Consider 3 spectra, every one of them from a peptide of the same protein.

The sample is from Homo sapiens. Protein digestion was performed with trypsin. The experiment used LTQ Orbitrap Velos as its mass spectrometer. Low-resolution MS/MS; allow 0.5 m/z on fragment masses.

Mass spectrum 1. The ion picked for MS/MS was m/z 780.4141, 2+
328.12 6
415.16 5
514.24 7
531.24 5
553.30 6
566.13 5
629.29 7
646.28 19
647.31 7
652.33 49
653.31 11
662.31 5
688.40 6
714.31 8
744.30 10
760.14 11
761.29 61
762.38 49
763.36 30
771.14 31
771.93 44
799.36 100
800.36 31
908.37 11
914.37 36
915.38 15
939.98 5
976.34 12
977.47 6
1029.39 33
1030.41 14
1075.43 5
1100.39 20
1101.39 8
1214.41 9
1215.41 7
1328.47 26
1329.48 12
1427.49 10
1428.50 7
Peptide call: K[+4.0251]VNNADDFPNLFR[+6.0201]
Confidence in the match: 0.99
Close rivals: none in contention
Peak assignments:
328.12 6 unassigned
415.16 5 unassigned
514.24 7 b5-NH3
531.24 5 b5
553.30 6 unassigned
566.13 5 unassigned
629.29 7 b6-NH3
646.28 19 b6
647.31 7 b6 iso1
652.33 49 y5
653.31 11 y5 iso1
662.31 5 unassigned
688.40 6 unassigned
714.31 8 y12++
744.30 10 b7-NH3
760.14 11 unassigned
761.29 61 b7
762.38 49 unassigned
763.36 30 unassigned
771.14 31 p-H2O++
771.93 44 unassigned
799.36 100 y6
800.36 31 y6 iso1
908.37 11 b8
914.37 36 y7
915.38 15 y7 iso1
939.98 5 unassigned
976.34 12 unassigned
977.47 6 unassigned
1029.39 33 y8
1030.41 14 y8 iso1
1075.43 5 unassigned
1100.39 20 y9
1101.39 8 unassigned
1214.41 9 y10
1215.41 7 unassigned
1328.47 26 y11
1329.48 12 y11 iso1
1427.49 10 y12
1428.50 7 y12 iso1

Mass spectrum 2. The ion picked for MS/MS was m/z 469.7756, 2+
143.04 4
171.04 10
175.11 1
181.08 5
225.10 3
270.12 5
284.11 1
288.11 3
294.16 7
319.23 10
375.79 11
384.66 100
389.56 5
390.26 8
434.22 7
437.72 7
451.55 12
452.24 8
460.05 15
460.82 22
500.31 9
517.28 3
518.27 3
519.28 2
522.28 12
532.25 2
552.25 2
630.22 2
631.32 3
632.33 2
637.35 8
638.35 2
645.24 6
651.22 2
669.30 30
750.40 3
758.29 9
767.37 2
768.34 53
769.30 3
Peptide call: AVVM[+15.9949]DLLR[+6.0201]
Confidence in the match: 0.99
Close rivals: none in contention
Peak assignments:
143.04 4 a2
171.04 10 b2
175.11 1 unassigned
181.08 5 y1
225.10 3 unassigned
270.12 5 b3
284.11 1 unassigned
288.11 3 unassigned
294.16 7 y2
319.23 10 unassigned
375.79 11 y6-H2O++
384.66 100 y6++
389.56 5 unassigned
390.26 8 y3-NH3
434.22 7 y7++
437.72 7 unassigned
451.55 12 unassigned
452.24 8 unassigned
460.05 15 unassigned
460.82 22 p-H2O++
500.31 9 unassigned
517.28 3 unassigned
518.27 3 unassigned
519.28 2 unassigned
522.28 12 y4
532.25 2 b5
552.25 2 unassigned
630.22 2 unassigned
631.32 3 unassigned
632.33 2 unassigned
637.35 8 unassigned
638.35 2 unassigned
645.24 6 b6
651.22 2 unassigned
669.30 30 y5
750.40 3 y6-H2O
758.29 9 b7
767.37 2 unassigned
768.34 53 y6
769.30 3 y6 iso1

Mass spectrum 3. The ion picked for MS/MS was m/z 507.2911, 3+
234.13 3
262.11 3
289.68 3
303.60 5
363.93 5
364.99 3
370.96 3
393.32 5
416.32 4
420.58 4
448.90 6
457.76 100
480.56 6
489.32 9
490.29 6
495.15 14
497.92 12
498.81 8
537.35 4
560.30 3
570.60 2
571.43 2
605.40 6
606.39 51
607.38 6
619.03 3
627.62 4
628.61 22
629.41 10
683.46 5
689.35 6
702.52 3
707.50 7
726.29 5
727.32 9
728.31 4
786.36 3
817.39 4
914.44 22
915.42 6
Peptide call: R[+10.0083]ILNVPQELYEK[+8.0142]
Confidence in the match: 0.99
Close rivals: none in contention
Peak assignments:
234.13 3 unassigned
262.11 3 b2-H2O
289.68 3 unassigned
303.60 5 unassigned
363.93 5 unassigned
364.99 3 unassigned
370.96 3 unassigned
393.32 5 b3
416.32 4 b7++
420.58 4 unassigned
448.90 6 unassigned
457.76 100 y7++
480.56 6 unassigned
489.32 9 b4-H2O
490.29 6 unassigned
495.15 14 unassigned
497.92 12 unassigned
498.81 8 unassigned
537.35 4 b9++
560.30 3 y4
570.60 2 unassigned
571.43 2 unassigned
605.40 6 unassigned
606.39 51 b5
607.38 6 b5 iso1
619.03 3 b10++
627.62 4 unassigned
628.61 22 unassigned
629.41 10 unassigned
683.46 5 b11++
689.35 6 y5
702.52 3 unassigned
707.50 7 unassigned
726.29 5 unassigned
727.32 9 unassigned
728.31 4 unassigned
786.36 3 unassigned
817.39 4 y6
914.44 22 y7
915.42 6 y7 iso1

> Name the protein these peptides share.
Acetyl-CoA carboxylase 1 (ACACA, Q13085).